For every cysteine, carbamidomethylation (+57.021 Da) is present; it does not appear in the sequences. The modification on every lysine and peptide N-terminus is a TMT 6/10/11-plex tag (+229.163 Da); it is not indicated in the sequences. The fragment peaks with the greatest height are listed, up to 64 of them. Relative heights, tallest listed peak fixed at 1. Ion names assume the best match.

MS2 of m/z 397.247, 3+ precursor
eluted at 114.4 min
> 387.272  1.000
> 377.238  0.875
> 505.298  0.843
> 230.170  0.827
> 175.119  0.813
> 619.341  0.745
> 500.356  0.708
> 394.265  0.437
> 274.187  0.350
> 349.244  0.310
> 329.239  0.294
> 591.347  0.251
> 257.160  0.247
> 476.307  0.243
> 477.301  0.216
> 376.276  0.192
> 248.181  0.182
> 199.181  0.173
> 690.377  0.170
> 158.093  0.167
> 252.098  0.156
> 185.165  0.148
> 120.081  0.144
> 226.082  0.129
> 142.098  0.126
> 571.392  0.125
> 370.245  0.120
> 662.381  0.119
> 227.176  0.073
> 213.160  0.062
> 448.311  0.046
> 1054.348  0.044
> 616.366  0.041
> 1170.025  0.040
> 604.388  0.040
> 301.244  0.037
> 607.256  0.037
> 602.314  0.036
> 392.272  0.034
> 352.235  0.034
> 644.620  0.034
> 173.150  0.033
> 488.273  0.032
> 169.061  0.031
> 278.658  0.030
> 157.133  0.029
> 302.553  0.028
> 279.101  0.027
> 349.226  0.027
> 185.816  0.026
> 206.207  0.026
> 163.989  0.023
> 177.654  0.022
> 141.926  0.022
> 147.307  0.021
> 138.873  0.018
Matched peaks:
* 175.119 = y1
* 274.187 = y2
* 387.272 = y3
* 500.356 = y4
* 571.392 = y5
* 377.238 = b1
* 505.298 = b2
* 619.341 = b3
* 690.377 = b4
* 158.093 = y1-NH3
* 257.160 = y2-NH3
* 370.245 = y3-NH3
* 488.273 = b2-NH3
* 602.314 = b3-NH3
* 349.244 = a1
* 477.301 = a2
* 591.347 = a3
* 662.381 = a4
* 185.165 = int(LV-CO)
* 199.181 = int(LL-CO)
* 213.160 = int(LV)
* 227.176 = int(LL)
* 120.081 = imm(F)
* 230.170 = whole tag
Best hit: FQNALLVR
Match probability: 60%
Also possible: FQNALIVR 35%
I/L variants: identical fragment masses.
Measured neutral mass: 1188.719 Da

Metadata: The material is from Homo sapiens. Sample conditions: material: lung tissue; clinical group: never-smoker lung adenocarcinoma without EGFR or ALK alteration; extract: tryptic peptides, high-pH reversed-phase fraction, global proteome; fraction: 20. Enzyme: trypsin. Instrument: Q Exactive; fragmentation: HCD.